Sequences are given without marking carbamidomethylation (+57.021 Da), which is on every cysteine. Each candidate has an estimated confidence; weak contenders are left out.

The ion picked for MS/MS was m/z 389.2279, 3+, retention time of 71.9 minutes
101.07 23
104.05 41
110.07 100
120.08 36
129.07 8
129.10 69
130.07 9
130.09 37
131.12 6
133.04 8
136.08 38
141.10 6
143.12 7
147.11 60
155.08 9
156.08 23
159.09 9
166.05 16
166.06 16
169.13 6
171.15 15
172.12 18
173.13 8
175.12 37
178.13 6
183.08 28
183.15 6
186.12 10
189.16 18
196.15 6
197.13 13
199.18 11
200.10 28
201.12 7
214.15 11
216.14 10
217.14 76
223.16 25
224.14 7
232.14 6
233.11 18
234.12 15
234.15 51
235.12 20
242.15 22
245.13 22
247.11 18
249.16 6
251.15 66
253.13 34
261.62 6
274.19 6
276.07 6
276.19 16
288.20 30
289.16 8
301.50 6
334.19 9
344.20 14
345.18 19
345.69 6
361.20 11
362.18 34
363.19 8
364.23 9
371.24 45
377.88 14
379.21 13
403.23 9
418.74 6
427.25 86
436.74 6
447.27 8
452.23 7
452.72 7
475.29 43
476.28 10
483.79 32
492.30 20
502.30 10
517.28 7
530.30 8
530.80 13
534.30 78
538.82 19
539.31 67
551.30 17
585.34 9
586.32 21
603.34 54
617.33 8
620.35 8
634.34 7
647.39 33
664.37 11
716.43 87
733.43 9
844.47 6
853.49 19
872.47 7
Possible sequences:
1) AQLHLQLQSK | 99%
Modifications: none; Elemental formula: C51H88N16O15; Monoisotopic mass: 1164.6615 Da; Precursor error: +0.3 ppm; Backbone bonds with an ion: 6 of 9; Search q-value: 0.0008; Cleavage: one end was not made by the enzyme; Order not shown by the fragments: A1-Q2, L5-Q6, L7-Q8
Fragment matches: 101.07: imm Q, 110.07: imm H, 129.10: y1-H2O, 130.09: y1-NH3, 147.11: y1, 183.08: b2-NH3, 200.10: b2, 216.14: y2-H2O, 234.15: y2, 344.20: y3-H2O, 345.18: y3-NH3, 364.23: int LHL, 379.21: int QLH, 418.74: y7-NH3^2+, 427.25: y7^2+, 475.29: y4, 483.79: y8^2+, 492.30: int QLHL, 538.82: y9-H2O^2+, 539.31: y9-NH3^2+, 585.34: y5-H2O, 586.32: y5-NH3, 716.43: y6, 853.49: y7

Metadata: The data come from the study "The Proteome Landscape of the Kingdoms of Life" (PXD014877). Proteins were digested with trypsin. For these measurements the instrument was Q Exactive and fragmentation was done by HCD.